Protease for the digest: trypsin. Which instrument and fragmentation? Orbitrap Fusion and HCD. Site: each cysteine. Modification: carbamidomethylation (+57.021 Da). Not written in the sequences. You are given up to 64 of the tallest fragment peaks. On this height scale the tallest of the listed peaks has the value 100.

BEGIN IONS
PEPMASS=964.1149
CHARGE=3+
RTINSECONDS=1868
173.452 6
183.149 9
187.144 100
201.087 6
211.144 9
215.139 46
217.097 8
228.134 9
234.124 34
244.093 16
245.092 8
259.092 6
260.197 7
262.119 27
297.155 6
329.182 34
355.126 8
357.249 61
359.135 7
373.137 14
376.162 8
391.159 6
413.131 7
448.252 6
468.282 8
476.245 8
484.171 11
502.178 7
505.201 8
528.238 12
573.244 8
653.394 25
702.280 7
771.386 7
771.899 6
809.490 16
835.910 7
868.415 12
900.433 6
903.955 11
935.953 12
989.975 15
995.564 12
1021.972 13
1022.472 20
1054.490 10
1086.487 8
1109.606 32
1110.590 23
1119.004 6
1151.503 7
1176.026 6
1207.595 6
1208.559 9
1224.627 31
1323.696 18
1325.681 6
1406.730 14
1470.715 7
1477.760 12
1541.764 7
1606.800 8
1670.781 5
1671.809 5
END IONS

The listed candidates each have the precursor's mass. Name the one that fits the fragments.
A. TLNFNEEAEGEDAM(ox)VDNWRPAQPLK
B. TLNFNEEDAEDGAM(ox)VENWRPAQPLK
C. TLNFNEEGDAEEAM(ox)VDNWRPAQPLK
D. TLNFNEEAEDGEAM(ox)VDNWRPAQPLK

C, that is, TLNFNEEGDAEEAM(ox)VDNWRPAQPLK. A count of matched b and y ions gives 15 for A, 11 for B, 18 for C and 16 for D.

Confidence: 99%
Fragment ions: 187.144 -> a2 | 201.087 -> internal-AE | 215.139 -> b2 | 228.134 -> internal-LN | 260.197 -> y2 | 329.182 -> b3 | 357.249 -> y3 | 391.159 -> internal-FNE | 448.252 -> a4 | 468.282 -> y4-NH3 | 476.245 -> b4 | 505.201 -> internal-NFNE | 653.394 -> y6 | 771.386 -> y13^2 | 809.490 -> y7 | 835.910 -> y14^2 | 900.433 -> y15^2 | 903.955 -> y16-CH4SO^2 | 935.953 -> y16^2 | 989.975 -> y18-CH4SO^2 | 995.564 -> y8 | 1021.972 -> y18^2 | 1022.472 -> y18^2+i | 1054.490 -> y19-CH4SO^2 | 1086.487 -> y19^2 | 1109.606 -> y9 | 1207.595 -> y10-NH3 | 1224.627 -> y10 | 1323.696 -> y11 | 1406.730 -> y12-CH4SO | 1470.715 -> y12 | 1541.764 -> y13 | 1670.781 -> y14